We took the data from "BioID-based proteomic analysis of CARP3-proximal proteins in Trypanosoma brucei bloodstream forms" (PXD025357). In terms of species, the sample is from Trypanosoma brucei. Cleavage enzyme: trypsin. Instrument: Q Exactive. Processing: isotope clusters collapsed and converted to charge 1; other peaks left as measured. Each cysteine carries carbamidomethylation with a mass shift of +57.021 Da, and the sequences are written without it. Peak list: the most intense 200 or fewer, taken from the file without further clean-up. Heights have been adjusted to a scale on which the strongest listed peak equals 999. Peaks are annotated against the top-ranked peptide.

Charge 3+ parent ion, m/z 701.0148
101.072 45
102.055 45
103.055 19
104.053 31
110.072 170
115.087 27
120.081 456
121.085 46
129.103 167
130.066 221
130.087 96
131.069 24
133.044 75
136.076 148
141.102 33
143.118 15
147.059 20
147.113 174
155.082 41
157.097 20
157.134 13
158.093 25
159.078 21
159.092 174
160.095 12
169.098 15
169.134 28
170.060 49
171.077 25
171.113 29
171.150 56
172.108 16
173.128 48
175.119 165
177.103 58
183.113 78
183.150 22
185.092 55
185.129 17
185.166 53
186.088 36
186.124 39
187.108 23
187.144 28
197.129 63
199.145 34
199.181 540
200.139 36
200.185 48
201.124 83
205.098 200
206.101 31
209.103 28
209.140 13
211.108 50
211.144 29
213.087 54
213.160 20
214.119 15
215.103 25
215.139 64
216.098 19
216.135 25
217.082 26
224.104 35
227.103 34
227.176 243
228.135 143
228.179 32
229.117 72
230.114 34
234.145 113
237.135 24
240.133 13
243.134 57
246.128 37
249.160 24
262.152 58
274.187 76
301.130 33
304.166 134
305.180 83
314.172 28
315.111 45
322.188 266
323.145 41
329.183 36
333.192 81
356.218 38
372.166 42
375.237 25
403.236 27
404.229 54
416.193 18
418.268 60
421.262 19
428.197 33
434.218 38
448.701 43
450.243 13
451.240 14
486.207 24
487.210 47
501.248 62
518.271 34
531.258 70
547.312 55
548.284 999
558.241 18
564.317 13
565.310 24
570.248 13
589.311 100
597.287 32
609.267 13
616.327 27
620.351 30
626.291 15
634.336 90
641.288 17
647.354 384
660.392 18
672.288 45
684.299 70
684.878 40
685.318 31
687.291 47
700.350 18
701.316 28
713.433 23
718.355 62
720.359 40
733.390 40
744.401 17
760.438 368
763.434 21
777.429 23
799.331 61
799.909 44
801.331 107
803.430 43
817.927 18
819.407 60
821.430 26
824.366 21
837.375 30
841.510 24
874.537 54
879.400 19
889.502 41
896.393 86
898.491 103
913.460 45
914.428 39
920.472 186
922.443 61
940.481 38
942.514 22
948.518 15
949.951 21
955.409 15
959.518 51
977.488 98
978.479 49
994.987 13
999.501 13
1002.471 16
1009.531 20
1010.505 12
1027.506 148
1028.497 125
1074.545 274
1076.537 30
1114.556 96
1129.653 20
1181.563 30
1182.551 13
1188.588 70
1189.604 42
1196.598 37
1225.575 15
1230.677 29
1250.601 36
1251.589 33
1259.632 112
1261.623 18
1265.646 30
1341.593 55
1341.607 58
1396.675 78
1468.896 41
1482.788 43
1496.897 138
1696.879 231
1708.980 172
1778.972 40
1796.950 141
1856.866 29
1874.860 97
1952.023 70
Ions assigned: 102.055: immonium E, 110.072: immonium H, 120.081: immonium F, 121.085: immonium F M+1, 133.044: immonium C(cam), 136.076: immonium Y, 155.082: int(PG), 158.093: y1-NH3, 159.092: immonium W, 160.095: immonium W M+1, 169.134: int(VP-CO), 175.119: y1, 185.166: int(IV-CO), 186.088: int(AN), 197.129: int(VP), 199.181: a2, 200.185: a2 M+1, 209.103: int(HA), 213.160: int(IV), 215.139: int(LE-CO), 227.103: int(PE), 227.176: b2, 228.179: b2 M+1, 243.134: int(LE), 301.130: int(YH), 315.111: int(PGC), 322.188: y2, 323.145: int(HAN), 356.218: b3, 372.166: int(YHA), 428.197: int(PGCI), 486.207: int(YHAN), 487.210: int(WYH), 531.258: y4-NH3, 548.284: y4, 647.354: y5, 760.438: y6, 913.460: b7, 920.472: y7, 977.488: y8, 999.501: a8, 1027.506: b8, 1074.545: y9, 1188.588: y10, 1259.632: y11, 1341.607: b11, 1396.675: y12, 1856.866: y15-H2O, 1874.860: y15
Proposed sequence: LLEWYHANPGCIVPEFR [high, 99%]
Theoretical neutral mass: 2100.0251 Da
Mass error: -1.2 ppm
Matched intensity: 47%
Cleavages seen: 13 of 16
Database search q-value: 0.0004
Protein match: methionine--tRNA ligase (Tb10.70.6470, Q38C91)
Position in protein: 416-432
Precursor neutral mass: 2100.023 Da